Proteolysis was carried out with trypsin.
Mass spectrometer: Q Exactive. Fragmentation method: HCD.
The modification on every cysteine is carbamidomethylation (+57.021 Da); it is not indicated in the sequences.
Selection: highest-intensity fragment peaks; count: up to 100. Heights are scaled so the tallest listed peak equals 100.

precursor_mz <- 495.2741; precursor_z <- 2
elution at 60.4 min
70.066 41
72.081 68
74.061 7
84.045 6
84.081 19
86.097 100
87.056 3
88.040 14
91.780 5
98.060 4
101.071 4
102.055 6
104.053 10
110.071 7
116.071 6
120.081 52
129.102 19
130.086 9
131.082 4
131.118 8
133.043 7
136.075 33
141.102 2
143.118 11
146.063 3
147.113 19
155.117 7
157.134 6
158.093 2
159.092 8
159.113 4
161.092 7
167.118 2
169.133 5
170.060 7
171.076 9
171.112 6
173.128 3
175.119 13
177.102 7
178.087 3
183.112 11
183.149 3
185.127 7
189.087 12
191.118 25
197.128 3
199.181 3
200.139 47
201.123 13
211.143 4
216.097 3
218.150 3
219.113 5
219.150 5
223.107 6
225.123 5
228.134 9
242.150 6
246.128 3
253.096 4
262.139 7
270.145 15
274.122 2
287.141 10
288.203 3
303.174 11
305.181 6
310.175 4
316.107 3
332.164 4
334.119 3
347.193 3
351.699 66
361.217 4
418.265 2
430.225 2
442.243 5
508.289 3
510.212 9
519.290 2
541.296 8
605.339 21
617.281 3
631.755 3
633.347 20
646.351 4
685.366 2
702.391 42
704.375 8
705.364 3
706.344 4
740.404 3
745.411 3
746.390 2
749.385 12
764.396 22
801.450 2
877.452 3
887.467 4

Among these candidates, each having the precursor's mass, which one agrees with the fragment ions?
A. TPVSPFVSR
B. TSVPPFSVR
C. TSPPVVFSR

Answer: B
Compare the matched b and y ions: 5 for A, 8 for B and 4 for C.

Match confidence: almost certain
Explained peaks: [(70.066, "Imm-P"), (72.081, "Imm-V"), (74.061, "a1"), (120.081, "Imm-F"), (158.093, "y1-NH3"), (161.092, "a2"), (171.076, "b2-H2O"), (175.119, "y1"), (189.087, "b2"), (270.145, "b3-H2O"), (303.174, "y5 2+"), (351.699, "y6 2+"), (361.217, "y3"), (508.289, "y4"), (605.339, "y5"), (685.366, "y6-NH3"), (702.391, "y6")]